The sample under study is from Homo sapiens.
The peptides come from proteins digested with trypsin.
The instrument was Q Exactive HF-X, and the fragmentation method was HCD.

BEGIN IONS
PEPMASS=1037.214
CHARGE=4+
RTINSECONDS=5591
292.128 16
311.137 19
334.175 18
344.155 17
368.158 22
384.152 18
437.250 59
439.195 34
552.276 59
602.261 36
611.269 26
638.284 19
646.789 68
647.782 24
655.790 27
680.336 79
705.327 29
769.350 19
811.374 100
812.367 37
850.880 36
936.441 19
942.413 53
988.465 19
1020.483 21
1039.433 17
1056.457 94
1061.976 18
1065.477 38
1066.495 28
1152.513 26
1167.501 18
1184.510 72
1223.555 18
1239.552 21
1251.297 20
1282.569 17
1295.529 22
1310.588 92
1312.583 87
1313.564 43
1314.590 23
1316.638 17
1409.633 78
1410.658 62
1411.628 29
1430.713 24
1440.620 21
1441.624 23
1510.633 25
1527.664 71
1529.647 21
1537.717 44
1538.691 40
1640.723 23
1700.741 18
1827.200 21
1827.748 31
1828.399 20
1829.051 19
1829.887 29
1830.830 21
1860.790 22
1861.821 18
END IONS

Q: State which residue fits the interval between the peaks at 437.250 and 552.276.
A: Gap 115.026: aspartate (D), residue mass 115.027.

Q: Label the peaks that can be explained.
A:
mz,ion
437.250,y3 +YVR
552.276,y4 +D
680.336,y5 +Q
811.374,y6 +M
942.413,y7 +M
1056.457,y8 +N
1184.510,y9 +Q
1312.583,y10 +Q
1440.620,y11 +Q
1527.664,y12 +S
1640.723,y13 +L
1223.555,y19(2+)
334.175,b3 +SVF
936.441,b8
1065.477,b9 +E
1152.513,b10 +S
1239.552,b11 +S
1310.588,b12 +A
655.790,b12(2+)
1409.633,b13 +V
705.327,b13(2+)
1537.717,b14 +Q
769.350,b14(2+)
850.880,b15(2+) +Y
988.465,b17(2+) +FQ
1061.976,b18(2+) +F
1039.433,y8-17
1167.501,y9-17
1295.529,y10-17
647.782,y10-18(2+)
1510.633,y12-17
812.367,y13-17(2+)
611.269,b11-18(2+)
646.789,b12-18(2+)
1830.830,b16-17
292.128,int QY
311.137,int YF
344.155,int SQQ
368.158,int FYG
384.152,int YGY
439.195,int QYF
1441.624,y11 isotope

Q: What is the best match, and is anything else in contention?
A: SVFSERTEESSAVQYFQFYGYLSQQQNMMQDYVR
Reliability: good, 90%
Competing matches: none

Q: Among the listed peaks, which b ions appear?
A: b3, b8, b9, b10, b11, b12, b13, b14, b15, b17 and b18.